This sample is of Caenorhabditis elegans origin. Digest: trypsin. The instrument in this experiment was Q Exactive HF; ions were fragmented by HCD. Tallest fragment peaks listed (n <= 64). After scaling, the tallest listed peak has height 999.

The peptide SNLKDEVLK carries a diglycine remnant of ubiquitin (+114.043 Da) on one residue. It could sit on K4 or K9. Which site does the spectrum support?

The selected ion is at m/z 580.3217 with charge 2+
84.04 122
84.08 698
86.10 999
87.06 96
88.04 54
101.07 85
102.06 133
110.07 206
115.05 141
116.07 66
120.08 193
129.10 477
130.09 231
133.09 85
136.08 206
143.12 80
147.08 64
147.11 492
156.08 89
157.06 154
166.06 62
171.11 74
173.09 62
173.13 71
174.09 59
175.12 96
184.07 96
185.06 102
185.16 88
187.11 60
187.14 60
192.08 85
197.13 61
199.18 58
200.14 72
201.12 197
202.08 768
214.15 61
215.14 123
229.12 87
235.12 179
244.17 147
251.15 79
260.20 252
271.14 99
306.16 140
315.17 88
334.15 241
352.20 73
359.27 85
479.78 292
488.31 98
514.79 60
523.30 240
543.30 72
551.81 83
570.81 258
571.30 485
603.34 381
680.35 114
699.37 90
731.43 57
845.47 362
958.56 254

The location is K4: SNLK(+114.04)DEVLK. When tested against y1 at 147.11, y2 at 260.20 and y5 at 603.34, the placement at K4 holds and the placement at K9 does not.

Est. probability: 0.99
Peak labels: y1 +K at 147.11, y2 +L at 260.20, y3 +V at 359.27, y4 +E at 488.31, y5 +D at 603.34, y6 +K(+114.04) at 845.47, y7 +L at 958.56, y7(2+) at 479.78, b2 +SN at 202.08, b3 +L at 315.17, y1-H2O at 129.10, y1-NH3 at 130.09, b2-H2O at 184.07, b2-NH3 at 185.06, a2 at 174.09, int EV-CO at 201.12, int EV at 229.12, imm E-H2O at 84.04, imm K-NH3 at 84.08, imm L/I at 86.10, imm N at 87.06, imm D at 88.04, imm E at 102.06